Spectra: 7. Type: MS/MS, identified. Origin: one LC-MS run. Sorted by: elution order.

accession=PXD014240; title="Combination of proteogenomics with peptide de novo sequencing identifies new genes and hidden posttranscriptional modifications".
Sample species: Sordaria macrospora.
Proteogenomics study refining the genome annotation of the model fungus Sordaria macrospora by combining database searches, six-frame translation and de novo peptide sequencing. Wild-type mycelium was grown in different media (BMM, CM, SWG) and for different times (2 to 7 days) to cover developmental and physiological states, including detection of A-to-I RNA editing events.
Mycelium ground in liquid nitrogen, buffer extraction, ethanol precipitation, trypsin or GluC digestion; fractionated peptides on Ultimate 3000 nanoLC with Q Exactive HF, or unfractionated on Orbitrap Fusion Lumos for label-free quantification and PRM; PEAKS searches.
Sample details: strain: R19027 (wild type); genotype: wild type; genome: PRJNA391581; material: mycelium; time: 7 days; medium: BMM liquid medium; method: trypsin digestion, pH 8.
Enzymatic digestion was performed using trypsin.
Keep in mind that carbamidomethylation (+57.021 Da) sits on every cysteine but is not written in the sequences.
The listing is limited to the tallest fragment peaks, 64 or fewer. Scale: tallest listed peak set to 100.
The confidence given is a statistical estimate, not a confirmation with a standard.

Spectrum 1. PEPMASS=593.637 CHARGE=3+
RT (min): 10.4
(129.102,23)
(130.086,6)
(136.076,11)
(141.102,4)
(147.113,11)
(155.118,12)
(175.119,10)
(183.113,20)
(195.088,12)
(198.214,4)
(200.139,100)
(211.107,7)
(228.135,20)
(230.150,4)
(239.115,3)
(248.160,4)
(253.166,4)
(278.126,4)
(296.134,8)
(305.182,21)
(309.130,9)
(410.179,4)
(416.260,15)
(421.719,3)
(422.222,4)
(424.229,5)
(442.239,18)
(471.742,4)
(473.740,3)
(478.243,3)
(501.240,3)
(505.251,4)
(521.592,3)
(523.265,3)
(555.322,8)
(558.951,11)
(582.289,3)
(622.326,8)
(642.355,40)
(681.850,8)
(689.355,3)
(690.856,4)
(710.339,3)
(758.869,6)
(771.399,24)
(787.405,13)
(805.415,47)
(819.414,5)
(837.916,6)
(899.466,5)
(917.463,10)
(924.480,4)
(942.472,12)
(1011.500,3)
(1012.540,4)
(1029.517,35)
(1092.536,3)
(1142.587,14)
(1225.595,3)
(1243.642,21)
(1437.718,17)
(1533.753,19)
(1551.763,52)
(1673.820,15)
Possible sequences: {"NLNGHTISHYSIHGTK": "almost certain, 99%"}
PTMs: none; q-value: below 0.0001; Order taken from the database: N1-L2
Assigned peaks: 129.102 (y1-H2O), 130.086 (y1-NH3), 136.076 (immonium Y), 147.113 (y1), 195.088 (internal GH), 200.139 (a2), 211.107 (b2-NH3), 228.135 (b2), 230.150 (y2-H2O), 239.115 (internal HT), 248.160 (y2), 278.126 (internal GHT-H2O), 296.134 (internal GHT), 305.182 (y3), 309.130 (internal NGH), 410.179 (internal NGHT), 424.229 (y4-H2O), 442.239 (y4), 471.742 (y8++), 555.322 (y5), 622.326 (y11++), 642.355 (y6), 681.850 (y12-H2O++), 690.856 (y12++), 787.405 (y7-H2O), 805.415 (y7), 819.414 (b8-H2O), 942.472 (y8), 1011.500 (y9-H2O), 1029.517 (y9), 1142.587 (y10), 1243.642 (y11), 1437.718 (y13), 1533.753 (y14-H2O), 1551.763 (y14)
Further peaks fit a co-eluting peptide: IREVTGDQIR (2+), giving 175.119 (y1), 416.260 (y3), 689.355 (y6), 771.399 (b7), 917.463 (y8), 1012.540 (b9)

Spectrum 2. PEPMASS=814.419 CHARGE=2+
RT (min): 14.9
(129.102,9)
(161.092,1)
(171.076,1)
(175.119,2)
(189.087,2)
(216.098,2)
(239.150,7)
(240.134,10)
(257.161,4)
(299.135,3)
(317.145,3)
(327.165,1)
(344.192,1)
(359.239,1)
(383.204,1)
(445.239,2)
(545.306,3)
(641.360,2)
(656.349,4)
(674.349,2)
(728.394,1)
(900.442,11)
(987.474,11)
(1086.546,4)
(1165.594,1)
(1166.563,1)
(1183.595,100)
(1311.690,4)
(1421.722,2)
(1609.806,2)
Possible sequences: {"TSQKPVSPEEGEALR": "almost certain, 99%"}
PTMs: none; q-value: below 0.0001; Order taken from the database: T1-S2, P8-E9, G11-E12, A13-L14
Assigned peaks: 161.092 (a2), 171.076 (b2-H2O), 175.119 (y1), 189.087 (b2), 216.098 (internal SQ), 257.161 (internal QK), 299.135 (b3-H2O), 317.145 (b3), 344.192 (internal SQK), 359.239 (y3), 445.239 (b4), 545.306 (y5), 641.360 (b6), 656.349 (y12++), 674.349 (y6), 728.394 (b7), 900.442 (y8), 987.474 (y9), 1086.546 (y10), 1165.594 (y11-H2O), 1166.563 (y11-NH3), 1183.595 (y11), 1311.690 (y12)

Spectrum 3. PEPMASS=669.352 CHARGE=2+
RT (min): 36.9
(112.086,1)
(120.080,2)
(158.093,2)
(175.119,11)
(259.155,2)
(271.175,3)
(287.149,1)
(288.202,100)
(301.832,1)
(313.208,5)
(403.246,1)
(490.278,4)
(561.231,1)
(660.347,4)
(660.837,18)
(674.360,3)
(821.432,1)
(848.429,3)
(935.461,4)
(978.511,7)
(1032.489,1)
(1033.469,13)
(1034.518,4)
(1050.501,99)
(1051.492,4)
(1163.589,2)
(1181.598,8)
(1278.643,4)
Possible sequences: {"RFVSPSFNDIR": "almost certain, 99%"}
PTMs: none; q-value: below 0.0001; Order taken from the database: P5-S6
Assigned peaks: 112.086 (immonium R-NH3), 120.080 (immonium F), 158.093 (y1-NH3), 175.119 (y1), 271.175 (y2-NH3), 287.149 (b2-NH3), 288.202 (y2), 403.246 (b3), 490.278 (b4), 561.231 (internal PSFND), 660.347 (p-H2O++), 660.837 (p-NH3++), 674.360 (b6), 821.432 (b7), 848.429 (y7), 935.461 (b8), 1032.489 (b9-H2O), 1033.469 (b9-NH3), 1034.518 (y9), 1050.501 (b9), 1163.589 (b10), 1181.598 (y10)

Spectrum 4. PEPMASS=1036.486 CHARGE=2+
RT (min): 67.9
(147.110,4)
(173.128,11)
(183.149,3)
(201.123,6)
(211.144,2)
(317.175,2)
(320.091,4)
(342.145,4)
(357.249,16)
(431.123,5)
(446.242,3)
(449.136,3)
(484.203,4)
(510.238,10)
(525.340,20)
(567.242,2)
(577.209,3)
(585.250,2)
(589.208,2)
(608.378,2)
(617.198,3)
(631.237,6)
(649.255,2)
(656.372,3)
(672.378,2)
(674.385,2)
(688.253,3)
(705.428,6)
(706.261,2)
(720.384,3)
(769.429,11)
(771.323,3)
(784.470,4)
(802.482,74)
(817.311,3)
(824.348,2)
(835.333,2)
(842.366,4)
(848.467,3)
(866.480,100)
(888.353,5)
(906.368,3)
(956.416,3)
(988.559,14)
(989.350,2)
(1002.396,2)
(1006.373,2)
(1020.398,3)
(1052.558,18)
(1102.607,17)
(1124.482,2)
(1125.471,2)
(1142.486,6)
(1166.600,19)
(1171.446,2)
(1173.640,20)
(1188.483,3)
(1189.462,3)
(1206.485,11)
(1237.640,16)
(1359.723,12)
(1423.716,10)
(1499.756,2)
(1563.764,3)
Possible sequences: {"TVEDGM[Oxidation]WANWPPM[Oxidation]PAPIK": "almost certain, 99%"}
PTMs: oxidation on M6 and oxidation on M13; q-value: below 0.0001; Order taken from the database: T1-V2, E3-M6, P14-A15, P16-I17
Assigned peaks: 147.110 (y1), 173.128 (a2), 183.149 (internal PI-CO), 201.123 (b2), 211.144 (internal PI), 320.091 (internal DGM[Oxidation]), 342.145 (internal PPM[Oxidation]), 357.249 (y3), 449.136 (internal EDGM[Oxidation]), 484.203 (b5-H2O), 510.238 (internal PPM[Oxidation]PA), 525.340 (y5), 585.250 (b6-CH4SO), 608.378 (y6-CH4SO), 631.237 (b6-H2O), 649.255 (b6), 672.378 (y6), 705.428 (y7-CH4SO), 769.429 (y7), 802.482 (y8-CH4SO), 817.311 (b7-H2O), 835.333 (b7), 842.366 (b8-CH4SO), 866.480 (y8), 888.353 (b8-H2O), 906.368 (b8), 956.416 (b9-CH4SO), 988.559 (y9-CH4SO), 1002.396 (b9-H2O), 1020.398 (b9), 1052.558 (y9), 1102.607 (y10-CH4SO), 1142.486 (b10-CH4SO), 1166.600 (y10), 1173.640 (y11-CH4SO), 1188.483 (b10-H2O), 1189.462 (b10-NH3), 1206.485 (b10), 1237.640 (y11), 1359.723 (y12-CH4SO), 1423.716 (y12)

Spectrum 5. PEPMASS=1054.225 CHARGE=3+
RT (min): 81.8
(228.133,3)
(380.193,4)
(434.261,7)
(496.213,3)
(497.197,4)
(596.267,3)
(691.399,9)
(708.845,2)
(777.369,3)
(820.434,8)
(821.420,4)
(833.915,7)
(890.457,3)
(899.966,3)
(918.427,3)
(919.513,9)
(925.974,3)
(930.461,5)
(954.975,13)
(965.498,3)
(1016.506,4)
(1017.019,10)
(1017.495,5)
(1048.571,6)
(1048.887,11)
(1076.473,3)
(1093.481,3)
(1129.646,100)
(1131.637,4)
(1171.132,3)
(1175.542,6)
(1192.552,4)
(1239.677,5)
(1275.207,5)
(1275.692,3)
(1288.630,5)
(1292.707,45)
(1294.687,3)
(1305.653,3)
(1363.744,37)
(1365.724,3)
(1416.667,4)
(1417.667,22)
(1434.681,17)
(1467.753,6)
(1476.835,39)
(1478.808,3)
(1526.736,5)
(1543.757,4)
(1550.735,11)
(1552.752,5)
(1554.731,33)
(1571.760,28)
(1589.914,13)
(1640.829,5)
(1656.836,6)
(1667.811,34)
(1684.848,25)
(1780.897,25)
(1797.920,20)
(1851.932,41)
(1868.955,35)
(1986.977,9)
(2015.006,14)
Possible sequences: {"QVNGDVAHNSAVIEHLLAYPIVESGISTVK": "highly likely, 90%"}
PTMs: none; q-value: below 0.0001; Order taken from the database: Q1-V2, N3-A11, P20-I21, S24-I26, S27-K30
Assigned peaks: 228.133 (b2), 380.193 (internal IEH), 434.261 (y4), 496.213 (b5-H2O), 497.197 (b5-NH3), 596.267 (b6-NH3), 691.399 (y7), 708.845 (b14-H2O++), 777.369 (b15-H2O++), 820.434 (y8), 833.915 (b16-H2O++), 890.457 (b17-H2O++), 919.513 (y9), 925.974 (b18-H2O++), 1016.506 (b19++), 1048.571 (p-NH3+++), 1076.473 (b11-NH3), 1093.481 (b11), 1129.646 (y11), 1171.132 (b22++), 1175.542 (b12-NH3), 1192.552 (b12), 1275.692 (y12-NH3), 1288.630 (b13-NH3), 1292.707 (y12), 1305.653 (b13), 1363.744 (y13), 1416.667 (b14-H2O), 1417.667 (b14-NH3), 1434.681 (b14), 1476.835 (y14), 1543.757 (a15), 1554.731 (b15-NH3), 1571.760 (b15), 1589.914 (y15), 1656.836 (a16), 1667.811 (b16-NH3), 1684.848 (b16), 1780.897 (b17-NH3), 1797.920 (b17), 1851.932 (b18-NH3), 1868.955 (b18), 2015.006 (b19-NH3)

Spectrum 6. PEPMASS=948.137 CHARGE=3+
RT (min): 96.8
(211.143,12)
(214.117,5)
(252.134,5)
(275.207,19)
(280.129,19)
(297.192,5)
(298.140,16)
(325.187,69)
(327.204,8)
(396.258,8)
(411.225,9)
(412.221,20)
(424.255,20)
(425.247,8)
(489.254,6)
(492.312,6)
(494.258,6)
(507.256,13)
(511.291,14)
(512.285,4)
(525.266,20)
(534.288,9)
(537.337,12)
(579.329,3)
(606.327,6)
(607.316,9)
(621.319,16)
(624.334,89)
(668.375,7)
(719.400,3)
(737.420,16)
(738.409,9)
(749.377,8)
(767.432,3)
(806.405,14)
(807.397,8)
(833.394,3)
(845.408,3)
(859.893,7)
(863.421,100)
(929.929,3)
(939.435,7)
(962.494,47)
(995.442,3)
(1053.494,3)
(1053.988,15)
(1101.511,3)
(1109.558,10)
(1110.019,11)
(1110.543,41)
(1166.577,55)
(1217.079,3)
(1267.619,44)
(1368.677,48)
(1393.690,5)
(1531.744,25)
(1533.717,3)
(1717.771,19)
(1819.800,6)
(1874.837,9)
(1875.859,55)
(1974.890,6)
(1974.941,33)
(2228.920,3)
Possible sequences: {"[Acetyl]-ASPLNVLMVGTGEYTTGFVGGGASGSDKK": "almost certain, 99%"}
PTMs: acetylation on the N-terminus; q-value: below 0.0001; Order taken from the database: A1-P3, G10-E13, G22-A23, G25-D27
Assigned peaks: 211.143 (internal PL), 214.117 (internal NV), 275.207 (y2), 280.129 (b3-H2O), 298.140 (b3), 325.187 (internal PLN), 327.204 (internal LNV), 411.225 (b4), 412.221 (internal SPLN), 424.255 (internal PLNV), 507.256 (b5-H2O), 525.266 (b5), 534.288 (y5), 537.337 (internal PLNVL), 606.327 (b6-H2O), 621.319 (y6), 624.334 (b6), 668.375 (internal PLNVLM), 719.400 (b7-H2O), 737.420 (b7), 749.377 (y8), 806.405 (y9), 845.408 (y10-H2O), 863.421 (y10), 929.929 (y20-NH3++), 962.494 (y11), 1053.494 (y22++), 1101.511 (y23-NH3++), 1109.558 (y12), 1166.577 (y13), 1267.619 (y14), 1368.677 (y15), 1531.744 (y16), 1875.859 (y20), 1974.941 (y21)

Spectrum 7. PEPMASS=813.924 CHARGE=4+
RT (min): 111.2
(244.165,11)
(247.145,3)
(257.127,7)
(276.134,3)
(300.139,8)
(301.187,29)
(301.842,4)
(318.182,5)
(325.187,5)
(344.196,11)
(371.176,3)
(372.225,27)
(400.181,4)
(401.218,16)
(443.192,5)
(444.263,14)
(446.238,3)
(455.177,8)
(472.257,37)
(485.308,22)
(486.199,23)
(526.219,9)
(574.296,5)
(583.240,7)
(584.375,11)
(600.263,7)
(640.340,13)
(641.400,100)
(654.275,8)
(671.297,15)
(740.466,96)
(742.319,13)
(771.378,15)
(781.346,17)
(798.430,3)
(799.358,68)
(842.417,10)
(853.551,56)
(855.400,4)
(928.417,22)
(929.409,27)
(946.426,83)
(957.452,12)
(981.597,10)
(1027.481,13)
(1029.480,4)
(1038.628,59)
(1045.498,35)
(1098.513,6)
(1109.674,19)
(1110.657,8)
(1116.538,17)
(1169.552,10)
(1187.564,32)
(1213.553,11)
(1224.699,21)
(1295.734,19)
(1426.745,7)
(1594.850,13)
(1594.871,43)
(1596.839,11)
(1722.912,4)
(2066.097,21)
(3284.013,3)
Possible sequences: {"QVEDAGAQFVAAPVFGAPAMADAGQLVGVLAGPK": "almost certain, 99%"}
PTMs: none; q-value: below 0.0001; Order taken from the database: Q1-G6, P13-F15, G16-A17, P18-M20, P33-K34
Assigned peaks: 244.165 (y2), 247.145 (internal FV), 257.127 (internal GAQ), 276.134 (internal QF), 300.139 (internal PAM), 301.187 (y3), 318.182 (internal FVA), 344.196 (internal PVF), 371.176 (internal APAM), 372.225 (y4), 401.218 (internal PVFG), 446.238 (internal AQFV), 455.177 (b4-NH3), 472.257 (internal PVFGA), 485.308 (y5), 486.199 (internal PAMAD), 526.219 (b5-NH3), 583.240 (b6-NH3), 584.375 (y6), 600.263 (b6), 641.400 (y7), 654.275 (b7-NH3), 671.297 (b7), 740.466 (y8), 781.346 (b8-H2O), 799.358 (b8), 853.551 (y9), 928.417 (b9-H2O), 929.409 (b9-NH3), 946.426 (b9), 981.597 (y10), 1027.481 (b10-H2O), 1038.628 (y11), 1045.498 (b10), 1098.513 (b11-H2O), 1109.674 (y12), 1116.538 (b11), 1169.552 (b12-H2O), 1187.564 (b12), 1224.699 (y13), 1295.734 (y14), 1594.871 (y17), 1722.912 (y19), 2066.097 (y22)